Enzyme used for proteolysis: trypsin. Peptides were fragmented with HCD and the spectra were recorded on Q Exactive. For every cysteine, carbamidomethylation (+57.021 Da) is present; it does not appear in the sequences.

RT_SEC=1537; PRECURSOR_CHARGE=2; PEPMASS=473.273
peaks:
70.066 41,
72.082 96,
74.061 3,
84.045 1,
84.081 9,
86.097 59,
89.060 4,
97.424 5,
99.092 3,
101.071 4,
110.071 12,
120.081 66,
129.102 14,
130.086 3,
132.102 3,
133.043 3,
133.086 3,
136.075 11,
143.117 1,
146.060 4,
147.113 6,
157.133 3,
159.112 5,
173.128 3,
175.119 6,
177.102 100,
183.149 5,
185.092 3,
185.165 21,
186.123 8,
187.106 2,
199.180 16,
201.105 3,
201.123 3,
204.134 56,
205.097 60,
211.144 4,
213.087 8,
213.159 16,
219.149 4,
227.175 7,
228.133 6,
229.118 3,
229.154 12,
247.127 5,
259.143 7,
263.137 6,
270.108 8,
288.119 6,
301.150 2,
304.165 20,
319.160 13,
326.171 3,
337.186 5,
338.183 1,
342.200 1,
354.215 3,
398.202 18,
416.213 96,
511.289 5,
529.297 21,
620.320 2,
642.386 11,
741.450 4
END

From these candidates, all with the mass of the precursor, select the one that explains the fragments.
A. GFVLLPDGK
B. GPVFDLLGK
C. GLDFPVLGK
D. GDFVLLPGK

Answer: A

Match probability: 0.99
Peaks accounted for:
imm. P: 70.066
imm. V: 72.082
imm. K-NH3: 84.081
imm. L/I: 86.097
imm. F: 120.081
y1-H2O+: 129.102
y1-NH3+: 130.086
y1+: 147.113
a2+: 177.102
internal LP-CO: 183.149
internal PD-CO: 185.092
internal VL-CO: 185.165
y2-H2O+: 186.123
y2-NH3+: 187.106
internal LL-CO: 199.180
y2+: 204.134
b2+: 205.097
internal LP: 211.144
internal PD: 213.087
internal VL: 213.159
internal LL: 227.175
internal PDG: 270.108
y3-H2O+: 301.150
b3+: 304.165
y3+: 319.160
internal LPD: 326.171
y4-H2O+: 398.202
y4+: 416.213
y5-H2O+: 511.289
y5+: 529.297
y6+: 642.386
y7+: 741.450